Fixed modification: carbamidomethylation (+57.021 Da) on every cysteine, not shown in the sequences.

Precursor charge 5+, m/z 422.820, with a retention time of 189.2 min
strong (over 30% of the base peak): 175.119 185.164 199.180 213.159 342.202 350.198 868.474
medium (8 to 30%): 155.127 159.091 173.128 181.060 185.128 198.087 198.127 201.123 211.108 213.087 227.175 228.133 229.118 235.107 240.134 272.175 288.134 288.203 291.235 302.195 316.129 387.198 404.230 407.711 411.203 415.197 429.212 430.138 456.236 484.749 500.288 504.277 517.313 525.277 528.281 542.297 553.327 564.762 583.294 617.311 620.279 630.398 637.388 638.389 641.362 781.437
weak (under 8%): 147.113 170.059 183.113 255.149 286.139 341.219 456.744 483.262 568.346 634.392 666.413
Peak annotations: 185.164 (a2) | 213.159 (b2) | 175.119 (y1) | 350.198 (y6++) | 342.202 (b3) | 199.180 (int. II-CO) | 387.198 (y3) | 159.091 (imm W) | 456.236 (y8++) | 528.281 (b4) | 201.123 (int. VE-CO) | 484.749 (y9++) | 525.277 (int. PDVGR) | 583.294 (y5-NH3) | 564.762 (y10++) | 227.175 (int. II) | 213.087 (int. PD) | 429.212 (int. EWI) | 229.118 (int. VE) | 316.129 (int. EW) | 500.288 (a4) | 415.197 (int. VEW) | 211.108 (int. VE-H2O) | 641.362 (b5) | 411.203 (int. EWI-H2O) | 430.138 (int. CGPD) | 620.279 (y11-H2O++) | 288.134 (int. EW-CO) | 407.711 (y7++) | 542.297 (int. EWII)
Best match: LVEWIIVQ(+0.98)CGPDVGRPDR
ID confidence: medium, 80%
Other candidates: LVEWIIVQCGPDVGRPDR at M+1, very low, 20%
The 1 Da shift has two readings: isotope or deamidation.
Neutral mass: 2109.064 Da

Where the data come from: The sample was taken from Homo sapiens. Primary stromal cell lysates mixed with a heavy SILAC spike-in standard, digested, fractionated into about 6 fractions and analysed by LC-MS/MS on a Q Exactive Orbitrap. Conditions of this sample: material: eutopic endometrial stromal cells; clinical group: control (no endometriosis); method: SILAC spike-in standard, Q Exactive LC-MS/MS. Enzyme used for proteolysis: trypsin. For these spectra the fragmentation method was HCD.